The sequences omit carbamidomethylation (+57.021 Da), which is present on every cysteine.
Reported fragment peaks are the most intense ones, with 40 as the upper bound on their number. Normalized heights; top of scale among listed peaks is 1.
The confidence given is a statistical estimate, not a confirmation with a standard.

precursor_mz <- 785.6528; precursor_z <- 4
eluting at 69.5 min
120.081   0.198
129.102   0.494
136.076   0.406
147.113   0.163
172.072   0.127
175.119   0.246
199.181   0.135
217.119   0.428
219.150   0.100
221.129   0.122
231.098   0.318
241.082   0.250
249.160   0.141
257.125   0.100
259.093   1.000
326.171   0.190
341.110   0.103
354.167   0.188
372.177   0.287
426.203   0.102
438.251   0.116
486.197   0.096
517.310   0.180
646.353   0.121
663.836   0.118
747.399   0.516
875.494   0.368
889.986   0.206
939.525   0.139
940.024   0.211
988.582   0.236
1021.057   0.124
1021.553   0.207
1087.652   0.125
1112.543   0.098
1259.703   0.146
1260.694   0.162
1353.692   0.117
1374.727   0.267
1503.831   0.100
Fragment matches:
136.076 → Y immonium
175.119 → y1
231.098 → a2
241.082 → b2-H2O
257.125 → int(QQ)
259.093 → b2
354.167 → b3-H2O
372.177 → b3
426.203 → int(YVY)
438.251 → y8++
517.310 → y5
646.353 → y6
747.399 → y7
875.494 → y8
889.986 → y16++
939.525 → y17++
940.024 → y17++ isotope
988.582 → y9
1021.057 → y18++
1021.553 → y18++ isotope
1087.652 → y10
1259.703 → y12
1374.727 → y13
Best hit: EEIIGN[+0.9840]GEQQYVYLKDGDVIKTEGATLR 50%; EEIIGNGEQQYVYLKDGDVIKTEGATLR at M+1 40%; EEIIGNGEQ[+0.9840]QYVYLKDGDVIKTEGATLR 5%
Protein: Endoribonuclease LACTB2 (LACTB2, Q53H82); Location: 111-138; Taxon: Homo sapiens; Observed mass: 3138.582 Da

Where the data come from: Sample: Homo sapiens. Sample details: clinical group: histologically normal; time: fetal; material: liver; extract: basic reversed-phase peptide fractionation; method: basic reversed-phase fractionation, LTQ Orbitrap Elite; fraction: 13. Proteins were subjected to digestion with trypsin. The experiment used HCD for fragmentation.